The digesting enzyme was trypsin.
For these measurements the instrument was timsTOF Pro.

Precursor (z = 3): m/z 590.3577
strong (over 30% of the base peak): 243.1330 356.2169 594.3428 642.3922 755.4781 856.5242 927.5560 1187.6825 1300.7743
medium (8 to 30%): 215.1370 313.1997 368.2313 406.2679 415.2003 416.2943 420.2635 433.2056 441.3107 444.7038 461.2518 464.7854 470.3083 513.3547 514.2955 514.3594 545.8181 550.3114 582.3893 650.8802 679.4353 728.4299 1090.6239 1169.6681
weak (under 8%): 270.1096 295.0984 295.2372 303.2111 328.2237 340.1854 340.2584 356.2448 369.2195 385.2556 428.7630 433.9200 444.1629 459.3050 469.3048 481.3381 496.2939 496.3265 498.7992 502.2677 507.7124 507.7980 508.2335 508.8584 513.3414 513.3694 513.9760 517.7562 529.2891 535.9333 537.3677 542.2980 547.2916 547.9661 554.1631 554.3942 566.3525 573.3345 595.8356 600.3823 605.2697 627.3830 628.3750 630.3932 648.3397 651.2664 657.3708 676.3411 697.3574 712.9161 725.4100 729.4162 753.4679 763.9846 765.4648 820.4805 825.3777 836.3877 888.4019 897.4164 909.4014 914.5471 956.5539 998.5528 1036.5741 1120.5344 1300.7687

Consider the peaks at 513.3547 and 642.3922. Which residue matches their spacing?
The gap equals 129.0375 and corresponds to glutamate (E), which has a residue mass of 129.0426.

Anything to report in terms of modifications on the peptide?
No reportable modification.

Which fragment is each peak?
303.2111	y2 +RK
416.2943	y3 +I
513.3547	y4 +P
642.3922	y5 +E
755.4781	y6 +L
856.5242	y7 +T
428.7630	y7^2+
927.5560	y8 +A
1090.6239	y9 +Y
545.8181	y9^2+
1187.6825	y10 +P
594.3428	y10^2+
1300.7687	y11 +L
650.8802	y11^2+
243.1330	b2 +IE
356.2169	b3 +L
469.3048	b4 +L
582.3893	b5 +L
679.4353	b6 +P
496.3265	y4-NH3
1169.6681	y10-H2O
215.1370	a2
328.2237	a3
554.3942	a5
340.1854	internal LEP
340.2584	internal LLL
433.2056	internal PYAT

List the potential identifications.
IELLLPYATLEPIRK (0.99)

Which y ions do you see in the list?
y2, y3, y4, y5, y6, y7, y8, y9, y10 and y11.

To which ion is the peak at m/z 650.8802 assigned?
Ion: y11^2+. m/z: 650.8802. Corresponds to the last 11 residues (LPYATLEPIRK), charge 2+.

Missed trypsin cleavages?
The enzyme failed to cut after R14, giving a count of 1.